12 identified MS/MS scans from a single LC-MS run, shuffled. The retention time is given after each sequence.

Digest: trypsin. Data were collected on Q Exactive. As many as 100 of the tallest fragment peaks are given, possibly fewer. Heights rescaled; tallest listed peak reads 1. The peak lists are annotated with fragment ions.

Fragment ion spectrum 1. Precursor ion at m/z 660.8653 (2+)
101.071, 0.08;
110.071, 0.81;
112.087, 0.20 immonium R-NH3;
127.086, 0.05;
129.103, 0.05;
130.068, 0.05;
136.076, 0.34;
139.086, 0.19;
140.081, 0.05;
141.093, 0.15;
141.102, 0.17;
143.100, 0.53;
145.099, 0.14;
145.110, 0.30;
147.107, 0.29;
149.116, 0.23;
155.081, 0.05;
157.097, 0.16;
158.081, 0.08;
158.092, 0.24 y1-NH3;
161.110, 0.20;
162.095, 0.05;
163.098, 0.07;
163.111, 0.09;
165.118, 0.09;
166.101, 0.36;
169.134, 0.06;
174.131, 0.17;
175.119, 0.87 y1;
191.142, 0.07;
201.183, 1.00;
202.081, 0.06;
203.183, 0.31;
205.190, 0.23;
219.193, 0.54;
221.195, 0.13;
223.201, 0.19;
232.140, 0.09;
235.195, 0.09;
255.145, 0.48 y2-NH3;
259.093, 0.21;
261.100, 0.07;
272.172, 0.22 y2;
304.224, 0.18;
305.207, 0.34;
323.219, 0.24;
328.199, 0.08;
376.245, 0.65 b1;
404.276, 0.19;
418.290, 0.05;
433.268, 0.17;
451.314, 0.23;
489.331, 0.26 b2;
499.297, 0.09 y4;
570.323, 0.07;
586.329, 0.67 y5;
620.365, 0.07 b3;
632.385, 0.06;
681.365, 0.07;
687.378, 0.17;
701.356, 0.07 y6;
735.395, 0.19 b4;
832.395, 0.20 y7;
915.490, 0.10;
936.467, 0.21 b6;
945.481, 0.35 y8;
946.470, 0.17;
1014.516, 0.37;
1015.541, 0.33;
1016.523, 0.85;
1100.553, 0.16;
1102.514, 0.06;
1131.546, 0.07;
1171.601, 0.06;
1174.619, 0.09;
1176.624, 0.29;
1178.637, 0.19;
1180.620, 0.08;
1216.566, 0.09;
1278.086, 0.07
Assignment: [iTRAQ8plex]-ALMDSNLPR (prob. 99%)
Retention time: 23.1 min

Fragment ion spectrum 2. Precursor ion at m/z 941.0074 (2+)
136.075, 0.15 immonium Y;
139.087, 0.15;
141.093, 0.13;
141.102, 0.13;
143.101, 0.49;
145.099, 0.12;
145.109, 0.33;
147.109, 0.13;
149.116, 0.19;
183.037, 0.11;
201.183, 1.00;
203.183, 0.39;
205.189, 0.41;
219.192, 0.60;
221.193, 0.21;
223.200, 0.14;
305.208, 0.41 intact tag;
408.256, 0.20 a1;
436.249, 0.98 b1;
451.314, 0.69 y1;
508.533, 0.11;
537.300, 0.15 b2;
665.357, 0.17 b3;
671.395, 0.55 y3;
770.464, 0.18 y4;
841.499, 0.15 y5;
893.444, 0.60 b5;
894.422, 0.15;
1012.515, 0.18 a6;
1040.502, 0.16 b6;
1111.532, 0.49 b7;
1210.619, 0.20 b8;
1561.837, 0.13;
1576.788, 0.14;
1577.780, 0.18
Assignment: [iTRAQ8plex]-MTQNNFAVGYK[iTRAQ8plex] (prob. 99%)
Retention time: 26.6 min

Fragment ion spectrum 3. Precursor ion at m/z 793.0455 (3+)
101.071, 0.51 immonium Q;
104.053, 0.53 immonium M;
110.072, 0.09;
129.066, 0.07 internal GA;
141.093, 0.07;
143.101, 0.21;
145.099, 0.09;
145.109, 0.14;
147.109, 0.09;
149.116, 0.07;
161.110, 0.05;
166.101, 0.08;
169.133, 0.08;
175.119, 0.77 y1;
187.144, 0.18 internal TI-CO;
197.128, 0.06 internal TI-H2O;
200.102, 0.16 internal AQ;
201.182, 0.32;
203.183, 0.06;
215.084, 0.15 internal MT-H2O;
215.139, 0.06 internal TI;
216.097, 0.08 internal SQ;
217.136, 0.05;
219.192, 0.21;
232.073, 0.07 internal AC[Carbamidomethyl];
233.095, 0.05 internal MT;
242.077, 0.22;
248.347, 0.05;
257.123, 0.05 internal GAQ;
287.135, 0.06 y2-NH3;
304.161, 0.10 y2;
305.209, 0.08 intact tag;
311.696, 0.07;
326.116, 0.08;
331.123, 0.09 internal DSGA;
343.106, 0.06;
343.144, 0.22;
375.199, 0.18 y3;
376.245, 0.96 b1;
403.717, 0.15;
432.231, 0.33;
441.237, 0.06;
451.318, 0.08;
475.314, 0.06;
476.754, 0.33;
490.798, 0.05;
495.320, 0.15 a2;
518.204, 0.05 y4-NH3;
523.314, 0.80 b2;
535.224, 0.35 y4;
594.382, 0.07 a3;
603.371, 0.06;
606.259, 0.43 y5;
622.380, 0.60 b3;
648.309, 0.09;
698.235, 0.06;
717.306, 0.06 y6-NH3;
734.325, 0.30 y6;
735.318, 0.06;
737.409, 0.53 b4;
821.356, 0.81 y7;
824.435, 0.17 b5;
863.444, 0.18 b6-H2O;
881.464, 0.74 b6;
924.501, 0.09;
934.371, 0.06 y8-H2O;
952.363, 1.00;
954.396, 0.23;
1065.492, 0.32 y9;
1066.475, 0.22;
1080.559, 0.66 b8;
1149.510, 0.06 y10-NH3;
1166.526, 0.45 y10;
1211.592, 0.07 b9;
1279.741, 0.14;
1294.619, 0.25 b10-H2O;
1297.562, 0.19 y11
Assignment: [iTRAQ8plex]-AFVDSGAQMTIMSQAC[Carbamidomethyl]AER (prob. 99%)
Retention time: 43.9 min

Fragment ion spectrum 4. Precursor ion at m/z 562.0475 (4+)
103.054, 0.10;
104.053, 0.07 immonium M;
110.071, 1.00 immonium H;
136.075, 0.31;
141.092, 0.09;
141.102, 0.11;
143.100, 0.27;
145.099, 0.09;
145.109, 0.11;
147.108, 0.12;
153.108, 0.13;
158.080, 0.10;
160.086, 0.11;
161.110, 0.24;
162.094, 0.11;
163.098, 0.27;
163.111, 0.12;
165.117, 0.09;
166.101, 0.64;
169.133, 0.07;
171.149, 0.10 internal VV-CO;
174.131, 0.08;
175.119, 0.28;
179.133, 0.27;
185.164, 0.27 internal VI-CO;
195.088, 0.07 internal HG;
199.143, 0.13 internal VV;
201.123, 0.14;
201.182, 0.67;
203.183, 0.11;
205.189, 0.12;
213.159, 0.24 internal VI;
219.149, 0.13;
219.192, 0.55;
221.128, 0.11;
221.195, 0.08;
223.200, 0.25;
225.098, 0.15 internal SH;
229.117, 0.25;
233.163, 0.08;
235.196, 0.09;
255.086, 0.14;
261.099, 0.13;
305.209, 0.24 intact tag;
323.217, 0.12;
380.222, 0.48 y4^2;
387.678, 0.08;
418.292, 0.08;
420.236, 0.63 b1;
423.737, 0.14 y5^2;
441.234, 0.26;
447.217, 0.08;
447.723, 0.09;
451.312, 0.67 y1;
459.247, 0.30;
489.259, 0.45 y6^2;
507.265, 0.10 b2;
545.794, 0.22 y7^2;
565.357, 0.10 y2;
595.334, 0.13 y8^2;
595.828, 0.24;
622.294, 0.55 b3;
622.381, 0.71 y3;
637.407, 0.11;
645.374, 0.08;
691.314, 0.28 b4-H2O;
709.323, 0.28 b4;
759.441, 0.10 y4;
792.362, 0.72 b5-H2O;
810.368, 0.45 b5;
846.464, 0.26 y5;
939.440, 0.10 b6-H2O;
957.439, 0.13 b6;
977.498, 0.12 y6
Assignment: [iTRAQ8plex]-DSDSTFVVIMSHGNK[iTRAQ8plex] (prob. 99%)
Retention time: 35.0 min

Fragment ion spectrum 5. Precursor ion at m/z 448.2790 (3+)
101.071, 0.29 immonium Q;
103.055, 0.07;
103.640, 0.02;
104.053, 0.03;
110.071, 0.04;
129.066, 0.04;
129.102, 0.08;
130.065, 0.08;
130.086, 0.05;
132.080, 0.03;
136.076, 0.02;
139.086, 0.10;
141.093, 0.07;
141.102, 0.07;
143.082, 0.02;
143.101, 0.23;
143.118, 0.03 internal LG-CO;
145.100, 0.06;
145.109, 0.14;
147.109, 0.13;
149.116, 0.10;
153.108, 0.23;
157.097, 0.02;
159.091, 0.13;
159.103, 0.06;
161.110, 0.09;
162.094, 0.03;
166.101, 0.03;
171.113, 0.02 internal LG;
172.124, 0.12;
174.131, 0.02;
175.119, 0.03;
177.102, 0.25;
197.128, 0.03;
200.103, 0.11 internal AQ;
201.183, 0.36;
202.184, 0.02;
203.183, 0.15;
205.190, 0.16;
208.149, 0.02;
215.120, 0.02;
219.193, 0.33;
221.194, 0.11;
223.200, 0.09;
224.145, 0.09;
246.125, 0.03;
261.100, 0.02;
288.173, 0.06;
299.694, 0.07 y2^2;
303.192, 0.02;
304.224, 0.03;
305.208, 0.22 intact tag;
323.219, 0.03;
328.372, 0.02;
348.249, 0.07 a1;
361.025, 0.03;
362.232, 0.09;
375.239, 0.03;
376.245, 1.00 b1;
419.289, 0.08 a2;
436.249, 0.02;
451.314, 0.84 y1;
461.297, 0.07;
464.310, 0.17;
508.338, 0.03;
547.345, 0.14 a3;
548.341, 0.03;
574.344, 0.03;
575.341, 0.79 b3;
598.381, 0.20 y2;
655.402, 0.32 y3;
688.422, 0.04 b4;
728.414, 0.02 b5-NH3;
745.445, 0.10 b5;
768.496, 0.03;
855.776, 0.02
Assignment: [iTRAQ8plex]-AAQLGFK[iTRAQ8plex] (prob. 90%)
Retention time: 21.1 min

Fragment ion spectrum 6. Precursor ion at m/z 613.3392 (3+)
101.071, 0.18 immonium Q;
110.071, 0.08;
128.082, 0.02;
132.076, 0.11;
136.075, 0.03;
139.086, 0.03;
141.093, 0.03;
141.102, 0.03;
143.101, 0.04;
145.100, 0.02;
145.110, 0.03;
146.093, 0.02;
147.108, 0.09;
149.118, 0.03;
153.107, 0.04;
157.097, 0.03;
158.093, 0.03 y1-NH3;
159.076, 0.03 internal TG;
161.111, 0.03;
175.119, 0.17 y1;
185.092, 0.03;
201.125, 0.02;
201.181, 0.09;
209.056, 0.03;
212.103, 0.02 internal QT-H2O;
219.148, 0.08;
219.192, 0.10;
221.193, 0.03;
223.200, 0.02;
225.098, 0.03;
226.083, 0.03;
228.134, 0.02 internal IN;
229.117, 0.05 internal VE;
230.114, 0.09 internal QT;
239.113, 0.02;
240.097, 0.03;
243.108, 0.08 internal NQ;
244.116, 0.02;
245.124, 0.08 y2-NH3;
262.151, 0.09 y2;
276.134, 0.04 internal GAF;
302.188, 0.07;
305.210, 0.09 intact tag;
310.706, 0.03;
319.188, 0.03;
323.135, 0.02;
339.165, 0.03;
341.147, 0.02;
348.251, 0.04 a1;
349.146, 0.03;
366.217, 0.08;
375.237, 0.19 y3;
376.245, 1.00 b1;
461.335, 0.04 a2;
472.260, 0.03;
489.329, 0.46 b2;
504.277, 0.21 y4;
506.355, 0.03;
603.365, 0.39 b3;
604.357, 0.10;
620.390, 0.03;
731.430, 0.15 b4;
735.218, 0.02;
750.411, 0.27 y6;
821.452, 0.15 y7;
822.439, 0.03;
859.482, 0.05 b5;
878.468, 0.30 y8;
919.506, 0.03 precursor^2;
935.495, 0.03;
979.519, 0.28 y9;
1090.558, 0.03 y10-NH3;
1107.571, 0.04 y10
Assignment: [iTRAQ8plex]-AINQQTGAFVEISR (prob. 99%)
Retention time: 30.9 min

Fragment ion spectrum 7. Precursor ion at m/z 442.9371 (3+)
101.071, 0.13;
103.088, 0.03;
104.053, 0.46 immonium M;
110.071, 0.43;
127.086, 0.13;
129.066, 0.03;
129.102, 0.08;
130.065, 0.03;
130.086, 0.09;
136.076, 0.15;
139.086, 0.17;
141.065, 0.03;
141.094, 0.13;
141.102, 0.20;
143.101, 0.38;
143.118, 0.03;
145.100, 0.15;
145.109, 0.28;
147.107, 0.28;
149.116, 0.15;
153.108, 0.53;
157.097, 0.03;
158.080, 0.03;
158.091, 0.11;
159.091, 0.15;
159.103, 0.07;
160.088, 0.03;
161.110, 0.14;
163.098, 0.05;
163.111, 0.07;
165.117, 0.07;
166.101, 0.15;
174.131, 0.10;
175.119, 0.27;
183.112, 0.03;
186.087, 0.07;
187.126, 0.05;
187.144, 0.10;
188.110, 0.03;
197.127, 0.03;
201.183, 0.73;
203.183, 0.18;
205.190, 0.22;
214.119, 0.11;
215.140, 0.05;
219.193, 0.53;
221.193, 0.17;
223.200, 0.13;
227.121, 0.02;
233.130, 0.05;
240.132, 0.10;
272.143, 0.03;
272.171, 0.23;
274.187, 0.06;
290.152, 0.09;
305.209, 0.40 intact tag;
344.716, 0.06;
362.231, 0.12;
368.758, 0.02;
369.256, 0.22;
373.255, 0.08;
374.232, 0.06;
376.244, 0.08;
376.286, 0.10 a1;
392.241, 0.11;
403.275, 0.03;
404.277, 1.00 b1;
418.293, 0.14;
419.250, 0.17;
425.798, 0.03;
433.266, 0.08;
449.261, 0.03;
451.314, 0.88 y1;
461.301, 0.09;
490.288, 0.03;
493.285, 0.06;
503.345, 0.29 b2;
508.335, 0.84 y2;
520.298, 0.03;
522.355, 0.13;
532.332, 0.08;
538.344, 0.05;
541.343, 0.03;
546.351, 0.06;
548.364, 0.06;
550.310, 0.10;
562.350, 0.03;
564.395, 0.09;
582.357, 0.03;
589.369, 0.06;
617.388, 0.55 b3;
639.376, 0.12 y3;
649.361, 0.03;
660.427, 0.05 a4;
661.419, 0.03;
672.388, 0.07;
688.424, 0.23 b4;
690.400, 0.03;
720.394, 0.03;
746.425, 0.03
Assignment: [iTRAQ8plex]-VVNAMGK[iTRAQ8plex] (prob. 98%)
Retention time: 15.3 min

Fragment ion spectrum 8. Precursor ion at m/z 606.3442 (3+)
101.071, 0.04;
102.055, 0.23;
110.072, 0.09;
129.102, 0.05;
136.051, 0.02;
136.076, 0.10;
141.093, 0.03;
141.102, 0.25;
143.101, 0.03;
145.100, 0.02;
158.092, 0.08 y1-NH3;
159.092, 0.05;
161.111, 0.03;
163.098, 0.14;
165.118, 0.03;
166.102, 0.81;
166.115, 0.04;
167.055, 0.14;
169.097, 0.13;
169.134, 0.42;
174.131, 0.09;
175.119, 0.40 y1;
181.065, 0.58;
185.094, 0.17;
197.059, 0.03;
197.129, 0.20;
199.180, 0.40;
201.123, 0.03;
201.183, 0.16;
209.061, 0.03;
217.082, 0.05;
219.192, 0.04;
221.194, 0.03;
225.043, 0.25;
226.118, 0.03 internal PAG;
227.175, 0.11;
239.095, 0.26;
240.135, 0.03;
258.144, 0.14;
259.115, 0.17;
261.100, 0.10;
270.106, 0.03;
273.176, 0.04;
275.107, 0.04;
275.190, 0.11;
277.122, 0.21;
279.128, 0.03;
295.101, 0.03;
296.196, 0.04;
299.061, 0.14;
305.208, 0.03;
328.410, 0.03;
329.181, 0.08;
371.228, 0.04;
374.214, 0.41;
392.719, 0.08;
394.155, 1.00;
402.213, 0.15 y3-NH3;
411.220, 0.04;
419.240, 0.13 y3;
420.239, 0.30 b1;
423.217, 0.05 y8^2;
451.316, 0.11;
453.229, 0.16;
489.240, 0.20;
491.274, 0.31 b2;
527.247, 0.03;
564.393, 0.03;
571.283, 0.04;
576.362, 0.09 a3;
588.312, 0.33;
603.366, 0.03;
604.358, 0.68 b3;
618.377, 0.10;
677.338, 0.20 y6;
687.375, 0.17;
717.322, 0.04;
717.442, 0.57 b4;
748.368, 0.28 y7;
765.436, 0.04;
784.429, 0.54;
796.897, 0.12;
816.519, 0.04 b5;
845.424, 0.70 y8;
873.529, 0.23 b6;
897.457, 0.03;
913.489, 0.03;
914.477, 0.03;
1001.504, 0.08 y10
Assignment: [iTRAQ8plex]-DALLVGVPAGSNPFR (prob. 99%)
Retention time: 51.6 min

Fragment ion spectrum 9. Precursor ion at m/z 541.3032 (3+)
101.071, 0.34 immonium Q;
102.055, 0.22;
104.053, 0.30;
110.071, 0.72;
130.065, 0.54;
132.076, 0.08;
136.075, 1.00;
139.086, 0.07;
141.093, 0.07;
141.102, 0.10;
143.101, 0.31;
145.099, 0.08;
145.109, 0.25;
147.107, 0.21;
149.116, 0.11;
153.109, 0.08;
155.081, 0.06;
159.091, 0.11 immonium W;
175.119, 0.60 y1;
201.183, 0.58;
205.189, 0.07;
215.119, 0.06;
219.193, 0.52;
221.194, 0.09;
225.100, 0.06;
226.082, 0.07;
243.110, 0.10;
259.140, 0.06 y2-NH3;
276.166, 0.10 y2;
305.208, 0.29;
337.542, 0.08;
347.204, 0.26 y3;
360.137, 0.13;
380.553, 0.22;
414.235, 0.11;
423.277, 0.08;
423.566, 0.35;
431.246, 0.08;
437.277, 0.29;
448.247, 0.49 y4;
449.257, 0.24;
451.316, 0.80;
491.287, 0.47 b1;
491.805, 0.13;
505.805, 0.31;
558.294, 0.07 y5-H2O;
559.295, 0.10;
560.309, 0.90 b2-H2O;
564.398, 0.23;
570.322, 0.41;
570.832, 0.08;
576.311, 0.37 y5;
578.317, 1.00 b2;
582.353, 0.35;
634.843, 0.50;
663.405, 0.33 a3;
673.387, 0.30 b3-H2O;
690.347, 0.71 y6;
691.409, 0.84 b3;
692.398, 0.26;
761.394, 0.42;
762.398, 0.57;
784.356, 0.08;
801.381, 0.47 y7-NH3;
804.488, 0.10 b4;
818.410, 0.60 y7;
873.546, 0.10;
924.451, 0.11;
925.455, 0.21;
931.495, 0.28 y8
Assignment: [iTRAQ8plex]-WSLLQNQTATR (prob. 99%)
Retention time: 41.1 min

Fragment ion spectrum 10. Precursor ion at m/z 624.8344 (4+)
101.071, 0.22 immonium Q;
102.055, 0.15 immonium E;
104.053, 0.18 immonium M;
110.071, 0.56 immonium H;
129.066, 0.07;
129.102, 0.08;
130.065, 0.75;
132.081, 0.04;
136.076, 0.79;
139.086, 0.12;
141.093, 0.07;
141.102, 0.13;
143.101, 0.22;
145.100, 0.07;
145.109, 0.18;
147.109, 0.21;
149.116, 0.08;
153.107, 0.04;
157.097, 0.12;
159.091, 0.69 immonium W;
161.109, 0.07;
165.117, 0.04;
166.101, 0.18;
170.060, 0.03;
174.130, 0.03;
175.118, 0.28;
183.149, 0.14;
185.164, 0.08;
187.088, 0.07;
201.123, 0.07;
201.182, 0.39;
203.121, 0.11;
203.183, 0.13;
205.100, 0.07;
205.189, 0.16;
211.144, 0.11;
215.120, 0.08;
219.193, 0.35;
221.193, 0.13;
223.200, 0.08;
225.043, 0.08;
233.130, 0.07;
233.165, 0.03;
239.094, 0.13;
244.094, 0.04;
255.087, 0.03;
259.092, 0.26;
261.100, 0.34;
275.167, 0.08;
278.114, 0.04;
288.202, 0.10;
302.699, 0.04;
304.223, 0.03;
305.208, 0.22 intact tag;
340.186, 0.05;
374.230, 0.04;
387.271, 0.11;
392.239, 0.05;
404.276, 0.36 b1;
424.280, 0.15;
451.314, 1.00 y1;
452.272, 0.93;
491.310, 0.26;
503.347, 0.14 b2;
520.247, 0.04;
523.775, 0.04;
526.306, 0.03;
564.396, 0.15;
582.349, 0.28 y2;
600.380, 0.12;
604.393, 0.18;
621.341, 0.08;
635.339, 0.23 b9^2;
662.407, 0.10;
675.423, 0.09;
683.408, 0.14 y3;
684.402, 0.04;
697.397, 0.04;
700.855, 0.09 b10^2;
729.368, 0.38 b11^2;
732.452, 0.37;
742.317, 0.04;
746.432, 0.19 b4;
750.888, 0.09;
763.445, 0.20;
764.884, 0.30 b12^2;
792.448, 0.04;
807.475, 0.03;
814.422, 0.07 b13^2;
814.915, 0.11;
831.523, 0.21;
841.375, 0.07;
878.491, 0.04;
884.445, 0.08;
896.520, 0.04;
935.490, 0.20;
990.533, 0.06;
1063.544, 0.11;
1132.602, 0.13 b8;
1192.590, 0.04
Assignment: [iTRAQ8plex]-VVQDLSGEHMGAVWTMK[iTRAQ8plex] (prob. 99%)
Retention time: 51.3 min

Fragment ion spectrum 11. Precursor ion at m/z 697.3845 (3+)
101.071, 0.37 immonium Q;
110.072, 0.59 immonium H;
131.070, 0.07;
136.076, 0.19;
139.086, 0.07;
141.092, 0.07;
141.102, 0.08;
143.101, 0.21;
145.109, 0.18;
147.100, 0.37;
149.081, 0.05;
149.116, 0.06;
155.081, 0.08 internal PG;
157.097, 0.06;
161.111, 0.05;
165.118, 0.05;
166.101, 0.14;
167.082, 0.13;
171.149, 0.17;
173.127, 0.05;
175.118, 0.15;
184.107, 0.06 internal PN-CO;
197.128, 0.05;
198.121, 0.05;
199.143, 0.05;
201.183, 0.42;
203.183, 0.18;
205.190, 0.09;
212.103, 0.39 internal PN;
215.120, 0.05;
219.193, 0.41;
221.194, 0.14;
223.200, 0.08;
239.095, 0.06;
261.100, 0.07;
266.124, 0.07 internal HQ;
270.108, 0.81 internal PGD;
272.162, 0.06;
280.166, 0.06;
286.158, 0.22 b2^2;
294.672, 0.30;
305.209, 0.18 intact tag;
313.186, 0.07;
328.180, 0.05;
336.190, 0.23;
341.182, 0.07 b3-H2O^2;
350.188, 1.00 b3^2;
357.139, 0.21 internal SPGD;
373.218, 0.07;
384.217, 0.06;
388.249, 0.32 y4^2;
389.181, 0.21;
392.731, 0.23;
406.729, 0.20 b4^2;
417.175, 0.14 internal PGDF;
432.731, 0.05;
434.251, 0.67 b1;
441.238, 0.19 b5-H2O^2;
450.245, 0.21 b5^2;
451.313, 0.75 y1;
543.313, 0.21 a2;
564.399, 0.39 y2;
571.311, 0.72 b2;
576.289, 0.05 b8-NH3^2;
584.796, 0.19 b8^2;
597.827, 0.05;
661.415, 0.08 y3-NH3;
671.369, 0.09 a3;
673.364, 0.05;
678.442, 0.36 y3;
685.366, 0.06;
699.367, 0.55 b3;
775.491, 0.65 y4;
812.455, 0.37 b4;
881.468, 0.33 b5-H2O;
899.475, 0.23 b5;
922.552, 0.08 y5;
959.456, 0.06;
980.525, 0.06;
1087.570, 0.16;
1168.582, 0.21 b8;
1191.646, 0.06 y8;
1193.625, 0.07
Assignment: [iTRAQ8plex]-EHQISPGDFPNLK[iTRAQ8plex] (prob. 99%)
Retention time: 30.4 min

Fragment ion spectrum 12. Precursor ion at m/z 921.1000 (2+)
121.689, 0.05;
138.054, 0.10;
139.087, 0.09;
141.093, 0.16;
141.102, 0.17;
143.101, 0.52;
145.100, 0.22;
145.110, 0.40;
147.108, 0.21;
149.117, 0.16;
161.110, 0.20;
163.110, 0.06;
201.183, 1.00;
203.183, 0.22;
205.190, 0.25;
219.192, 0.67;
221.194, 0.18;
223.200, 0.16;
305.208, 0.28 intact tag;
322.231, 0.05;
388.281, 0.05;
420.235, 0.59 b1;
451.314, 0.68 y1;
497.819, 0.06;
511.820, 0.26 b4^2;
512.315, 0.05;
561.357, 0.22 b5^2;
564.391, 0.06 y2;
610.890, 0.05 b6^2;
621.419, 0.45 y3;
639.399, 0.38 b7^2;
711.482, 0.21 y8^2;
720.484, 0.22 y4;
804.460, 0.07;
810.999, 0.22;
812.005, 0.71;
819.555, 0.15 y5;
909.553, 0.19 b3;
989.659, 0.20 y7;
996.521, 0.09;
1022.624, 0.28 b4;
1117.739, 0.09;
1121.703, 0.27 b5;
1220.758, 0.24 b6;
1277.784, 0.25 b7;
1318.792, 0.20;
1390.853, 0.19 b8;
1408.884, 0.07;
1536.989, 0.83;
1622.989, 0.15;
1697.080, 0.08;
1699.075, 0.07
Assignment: [iTRAQ8plex]-DK[iTRAQ8plex]GIVVGIK[iTRAQ8plex] (prob. 99%)
Retention time: 20.0 min